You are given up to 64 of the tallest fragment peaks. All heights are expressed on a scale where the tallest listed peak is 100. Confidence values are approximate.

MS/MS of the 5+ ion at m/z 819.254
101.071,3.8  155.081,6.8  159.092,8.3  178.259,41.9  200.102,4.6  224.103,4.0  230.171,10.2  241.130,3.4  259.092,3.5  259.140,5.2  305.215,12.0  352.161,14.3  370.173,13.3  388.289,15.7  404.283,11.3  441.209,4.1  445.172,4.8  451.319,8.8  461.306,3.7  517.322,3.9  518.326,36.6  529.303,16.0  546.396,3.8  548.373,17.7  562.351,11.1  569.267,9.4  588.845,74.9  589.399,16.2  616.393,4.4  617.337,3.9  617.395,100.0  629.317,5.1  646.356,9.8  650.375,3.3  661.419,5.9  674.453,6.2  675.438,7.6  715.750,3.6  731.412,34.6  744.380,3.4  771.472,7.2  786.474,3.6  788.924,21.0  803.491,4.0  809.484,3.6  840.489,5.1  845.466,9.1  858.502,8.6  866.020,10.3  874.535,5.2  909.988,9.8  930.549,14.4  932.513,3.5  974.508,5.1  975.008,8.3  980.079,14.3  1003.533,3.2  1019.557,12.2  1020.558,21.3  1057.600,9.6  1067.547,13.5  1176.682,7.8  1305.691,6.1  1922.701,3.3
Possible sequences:
#1 (tmtpro)-VNVPGSQAQLK(tmtpro)EVWEELDGLDPNRFNPK(tmtpro) (confidence 99%)
Monoisotopic mass: 4091.2262 Da | Share of listed intensity explained: 75% | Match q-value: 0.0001 | Protein's organism: Mus musculus | Residues whose order the peaks leave open: P4-G5, Q7-A8, Q9-K11, G19-L20, P22-R24, F25-N26
Peak labels:
101.071,3.8 [imm(Q)]  155.081,6.8 [internal PG]  159.092,8.3 [imm(W)]  178.259,41.9 [unknown]  200.102,4.6 [internal QA]  224.103,4.0 [unknown]  230.171,10.2 [unknown]  241.130,3.4 [unknown]  259.092,3.5 [internal EE]  259.140,5.2 [unknown]  305.215,12.0 [whole tag]  352.161,14.3 [unknown]  370.173,13.3 [internal PGSQ]  388.289,15.7 [unknown]  404.283,11.3 [b1]  441.209,4.1 [internal PGSQA]  445.172,4.8 [internal WEE]  451.319,8.8 [y1]  461.306,3.7 [unknown]  517.322,3.9 [unknown]  518.326,36.6 [b2]  529.303,16.0 [unknown]  546.396,3.8 [internal LK(tmtpro)]  548.373,17.7 [y2]  562.351,11.1 [internal K(tmtpro)E]  569.267,9.4 [internal PGSQAQ]  588.845,74.9 [y7++]  589.399,16.2 [a3]  616.393,4.4 [unknown]  617.337,3.9 [unknown]  617.395,100.0 [b3]  629.317,5.1 [internal PNRFN]  646.356,9.8 [y8++]  650.375,3.3 [unknown]  661.419,5.9 [internal K(tmtpro)EV]  674.453,6.2 [internal QLK(tmtpro)]  675.438,7.6 [internal LK(tmtpro)E]  715.750,3.6 [unknown]  731.412,34.6 [y10++]  744.380,3.4 [unknown]  771.472,7.2 [b5]  786.474,3.6 [unknown]  788.924,21.0 [y11++]  803.491,4.0 [internal QLK(tmtpro)E]  809.484,3.6 [y4]  840.489,5.1 [b6-H2O]  845.466,9.1 [y12++]  858.502,8.6 [b6]  866.020,10.3 [b11++]  874.535,5.2 [unknown]  909.988,9.8 [y13++]  930.549,14.4 [b12++]  932.513,3.5 [unknown]  974.508,5.1 [y14++]  975.008,8.3 [y14++ 13C]  980.079,14.3 [b13++]  1003.533,3.2 [unknown]  1019.557,12.2 [unknown]  1020.558,21.3 [unknown]  1057.600,9.6 [b8]  1067.547,13.5 [y15++]  1176.682,7.8 [y7]  1305.691,6.1 [unknown]  1922.701,3.3 [unknown]

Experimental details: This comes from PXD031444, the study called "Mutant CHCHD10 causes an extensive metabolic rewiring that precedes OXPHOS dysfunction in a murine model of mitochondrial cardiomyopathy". Biological source: Mus musculus. The sample: material: heart. Cleavage enzyme: trypsin. Acquisition: HCD on Orbitrap Fusion Lumos.